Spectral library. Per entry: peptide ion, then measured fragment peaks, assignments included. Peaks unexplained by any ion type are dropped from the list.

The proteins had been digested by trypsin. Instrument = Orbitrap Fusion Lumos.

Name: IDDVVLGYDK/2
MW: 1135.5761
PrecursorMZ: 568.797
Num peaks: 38
129.103 17 y1-18
130.087 6 y1-17
136.076 18 Y immonium
147.113 17 y1
171.113 4 LG internal
185.165 6 VL-28 internal
187.108 15 DV-28 internal
193.098 3 GY-28 internal
199.145 3 VV internal
201.124 40 a2
213.161 9 VL internal
215.103 10 DV internal
221.093 3 GY internal
229.119 38 b2
231.062 4 DD internal
244.129 6 y2-18
262.141 31 y2
270.183 8 VLG internal
279.100 3 YD internal
314.172 13 DVV internal
326.136 5 b3-18
330.131 26 DDV internal
336.121 9 GYD internal
344.147 65 b3
415.220 18 a4
425.205 22 y3
429.199 20 DDVV internal
443.216 11 b4
449.206 17 LGYD internal
482.227 77 y4
514.289 3 a5
542.283 7 b5
577.302 3 y5-18
595.311 83 y5
694.379 84 y6
908.475 76 y8
1005.493 5 y9-18
1023.503 100 y9
Match probability: 99%